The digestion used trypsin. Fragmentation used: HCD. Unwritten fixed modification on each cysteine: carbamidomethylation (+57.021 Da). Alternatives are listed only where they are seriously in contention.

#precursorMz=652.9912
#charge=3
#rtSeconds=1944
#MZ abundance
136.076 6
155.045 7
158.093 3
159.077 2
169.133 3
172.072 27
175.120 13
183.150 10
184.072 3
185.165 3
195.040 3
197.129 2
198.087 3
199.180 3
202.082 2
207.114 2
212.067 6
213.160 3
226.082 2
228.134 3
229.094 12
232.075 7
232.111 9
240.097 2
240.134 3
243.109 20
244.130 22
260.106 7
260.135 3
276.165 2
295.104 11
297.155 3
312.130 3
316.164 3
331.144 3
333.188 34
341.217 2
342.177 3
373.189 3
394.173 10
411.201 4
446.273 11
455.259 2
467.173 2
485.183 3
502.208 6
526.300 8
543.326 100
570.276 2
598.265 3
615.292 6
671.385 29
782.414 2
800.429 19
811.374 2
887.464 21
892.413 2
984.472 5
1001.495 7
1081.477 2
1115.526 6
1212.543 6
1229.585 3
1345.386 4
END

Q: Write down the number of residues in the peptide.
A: It contains 18 residues.

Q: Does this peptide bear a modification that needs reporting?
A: The answer is no.

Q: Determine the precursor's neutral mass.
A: The neutral mass is 1955.952 Da, from (m/z − 1.00728) × 3.

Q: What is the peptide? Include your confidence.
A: GNACVILNNNSEQPIGTR
Chance of being right: 98%

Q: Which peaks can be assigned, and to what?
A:
155.045 → b2-NH3+
158.093 → y1-NH3+
159.077 → int(GT)
172.072 → b2+
175.120 → y1+
184.072 → int(NS-H2O)
185.165 → int(VI-CO)
202.082 → int(NS)
213.160 → int(VI)
226.082 → b3-NH3+
228.134 → int(LN)
229.094 → int(NN)
232.075 → int(AC)
232.111 → int(CV-CO)
243.109 → b3+
260.106 → int(CV)
276.165 → y2+
316.164 → y3-NH3+
331.144 → int(ACV)
333.188 → y3+
341.217 → int(ILN)
342.177 → int(LNN)
373.189 → int(CVI)
446.273 → y4+
455.259 → int(ILNN)
485.183 → b5-NH3+
502.208 → b5+
526.300 → y5-NH3+
543.326 → y5+
598.265 → b6-NH3+
615.292 → b6+
671.385 → y6+
782.414 → y7-H2O+
800.429 → y7+
887.464 → y8+
984.472 → y9-NH3+
1001.495 → y9+
1229.585 → y11+

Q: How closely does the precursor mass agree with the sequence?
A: Taking 652.9901 as the calculated m/z, the error equals +1.8 ppm.

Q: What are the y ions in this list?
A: y1, y2, y3, y4, y5, y6, y7, y8, y9 and y11.